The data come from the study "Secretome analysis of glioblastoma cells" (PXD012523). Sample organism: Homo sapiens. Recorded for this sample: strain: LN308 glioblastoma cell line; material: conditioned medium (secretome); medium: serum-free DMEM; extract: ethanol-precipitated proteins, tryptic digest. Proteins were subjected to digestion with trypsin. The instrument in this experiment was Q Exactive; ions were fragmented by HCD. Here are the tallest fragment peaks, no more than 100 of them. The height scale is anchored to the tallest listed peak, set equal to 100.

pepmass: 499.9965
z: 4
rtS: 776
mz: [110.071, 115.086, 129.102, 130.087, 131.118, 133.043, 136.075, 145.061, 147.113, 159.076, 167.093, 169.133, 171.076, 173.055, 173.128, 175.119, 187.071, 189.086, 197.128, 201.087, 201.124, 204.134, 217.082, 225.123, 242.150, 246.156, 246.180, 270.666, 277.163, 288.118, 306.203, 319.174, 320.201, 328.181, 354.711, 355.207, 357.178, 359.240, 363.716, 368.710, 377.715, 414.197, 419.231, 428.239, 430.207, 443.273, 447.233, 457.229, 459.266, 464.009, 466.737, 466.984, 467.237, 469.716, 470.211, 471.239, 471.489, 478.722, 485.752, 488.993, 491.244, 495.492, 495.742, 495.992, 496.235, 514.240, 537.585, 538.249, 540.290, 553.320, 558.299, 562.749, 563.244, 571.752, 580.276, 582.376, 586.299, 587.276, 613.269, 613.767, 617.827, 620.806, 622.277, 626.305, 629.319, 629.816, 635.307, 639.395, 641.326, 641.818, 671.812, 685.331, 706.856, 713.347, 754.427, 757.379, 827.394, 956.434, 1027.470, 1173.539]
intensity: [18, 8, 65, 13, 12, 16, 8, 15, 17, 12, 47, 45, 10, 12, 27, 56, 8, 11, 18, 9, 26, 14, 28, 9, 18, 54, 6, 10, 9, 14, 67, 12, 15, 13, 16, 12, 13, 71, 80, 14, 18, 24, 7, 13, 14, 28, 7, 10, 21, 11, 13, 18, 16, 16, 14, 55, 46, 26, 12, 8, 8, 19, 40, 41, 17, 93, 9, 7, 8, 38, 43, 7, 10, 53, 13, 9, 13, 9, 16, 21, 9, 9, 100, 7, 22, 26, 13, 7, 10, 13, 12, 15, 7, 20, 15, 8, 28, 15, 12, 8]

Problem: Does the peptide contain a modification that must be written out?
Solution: Yep: carbamidomethylation on C13 and carbamidomethylation on H14.

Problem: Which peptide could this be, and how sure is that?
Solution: DGTRKPVTDAENC[Carbamidomethyl]H[Carbamidomethyl]LAR
Posterior probability: 0.90

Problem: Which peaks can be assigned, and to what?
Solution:
mz,ion
175.119,y1
246.156,y2
359.240,y3
553.320,y4
277.163,y4(2+)
713.347,y5
357.178,y5(2+)
827.394,y6
414.197,y6(2+)
956.434,y7
478.722,y7(2+)
1027.470,y8
514.240,y8(2+)
571.752,y9(2+)
622.277,y10(2+)
671.812,y11(2+)
471.239,y16(4+)
173.055,b2
430.207,b4
558.299,b5
328.181,b6(2+)
754.427,b7
377.715,b7(2+)
428.239,b8(2+)
485.752,b9(2+)
469.716,y7-H2O(2+)
470.211,y7-NH3(2+)
562.749,y9-H2O(2+)
563.244,y9-NH3(2+)
613.269,y10-H2O(2+)
613.767,y10-NH3(2+)
540.290,b5-H2O
319.174,b6-H2O(2+)
368.710,b7-H2O(2+)
419.231,b8-H2O(2+)
145.061,a2
495.492,parent-H2O(4+)
495.742,parent-NH3(4+)
159.076,int GT
169.133,int PV-CO
173.128,int VT-CO
187.071,int DA
189.086,int TD-CO
197.128,int PV
201.087,int AE
201.124,int VT
217.082,int TD
288.118,int TDA
443.273,int GTRK
110.071,immonium H
133.043,immonium C(cam)
471.489,y16(4+) iso1
495.992,parent-NH3(4+) iso1